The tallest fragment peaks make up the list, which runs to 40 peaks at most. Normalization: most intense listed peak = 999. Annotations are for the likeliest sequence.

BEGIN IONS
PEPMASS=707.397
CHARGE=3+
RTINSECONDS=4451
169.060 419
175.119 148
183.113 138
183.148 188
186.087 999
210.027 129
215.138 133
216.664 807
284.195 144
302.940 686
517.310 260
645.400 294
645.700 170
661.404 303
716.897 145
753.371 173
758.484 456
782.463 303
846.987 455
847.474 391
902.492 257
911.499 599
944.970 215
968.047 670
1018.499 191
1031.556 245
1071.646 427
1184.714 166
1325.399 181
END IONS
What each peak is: 186.087 is b2; 968.047 is y16^2; 911.499 is y15^2; 758.484 is y6; 846.987 is y14^2; 1071.646 is y9; 169.060 is b2-NH3; 782.463 is y13^2; 661.404 is y11^2; 645.400 is y5; 517.310 is y4; 902.492 is y15-H2O^2; 645.700 is y16^3; 1184.714 is y10; 175.119 is y1
Possible sequences:
- GQIEELEHLAEILKTQLR	99%
Calculated mass: 2119.1637 Da | Explained intensity: 61% | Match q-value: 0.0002 | Source protein: Protein fantom (RPGRIP1L, Q68CZ1) | Location: 220-237 | Observed mass: 2119.169 Da

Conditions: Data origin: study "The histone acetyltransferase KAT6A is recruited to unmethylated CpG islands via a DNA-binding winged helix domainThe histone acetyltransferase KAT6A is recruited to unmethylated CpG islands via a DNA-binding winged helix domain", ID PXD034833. Sample organism: Homo sapiens. The sample: strain: HEK293; material: cells; extract: FLAG immunoprecipitation. Cleaved with trypsin. The spectra come from Q Exactive HF, and fragmentation was by HCD.